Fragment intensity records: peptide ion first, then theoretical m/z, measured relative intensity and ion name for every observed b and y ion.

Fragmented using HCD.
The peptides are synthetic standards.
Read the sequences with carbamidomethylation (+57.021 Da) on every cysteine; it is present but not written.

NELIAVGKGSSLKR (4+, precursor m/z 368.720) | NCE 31
175.119 19 y1+
244.093 7 b2+
252.169 2 y4++
278.171 8 y8+++
295.685 2 y5++
303.214 11 y2+
311.194 12 y9+++
324.195 14 y6++
334.873 27 y10+++
357.177 3 b3+
372.568 23 y11+++
388.243 18 y7++
413.245 1 b8++
416.298 3 y3+
416.754 92 y8++
466.288 61 y9++
501.806 100 y10++
503.330 6 y4+
558.348 11 y11++
590.362 6 y5+
647.383 44 y6+
775.478 3 y7+
832.500 16 y8+
931.568 1 y9+

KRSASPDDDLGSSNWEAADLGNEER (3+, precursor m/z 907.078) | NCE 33
175.119 32 y1+
304.162 20 y2+
371.696 6 b7++
429.209 7 b8++
443.272 5 b4+
486.723 31 b9++
530.305 16 b5+
543.265 9 b10++
547.247 8 y4+
571.775 8 b11++
604.269 50 y5+
615.291 6 b12++
658.807 6 b13++
715.829 21 b14++
717.353 92 y6+
742.384 15 b7+
808.869 8 b15++
832.380 49 y7+
857.411 19 b8+
873.390 9 b16++
903.417 66 y8+
908.908 5 b17++
972.438 43 b9+
974.454 100 y9+
1085.522 19 b10+
1103.496 61 y10+
1142.544 13 b11+
1229.576 6 b12+
1289.576 12 y11+
1430.651 6 b14+

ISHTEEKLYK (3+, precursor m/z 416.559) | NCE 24
147.113 6 y1+
201.123 7 b2+
276.181 2 y4++
310.176 6 y2+
338.182 2 b3+
340.703 8 y5++
405.224 1 y6++
413.209 1 b7++
423.260 6 y3+
455.748 7 y7++
469.751 2 b8++
524.277 36 y8++
551.282 3 b9++
551.355 2 y4+
567.793 100 y9++
680.398 2 y5+
697.315 2 b6+
809.440 2 y6+
825.410 2 b7+
910.488 8 y7+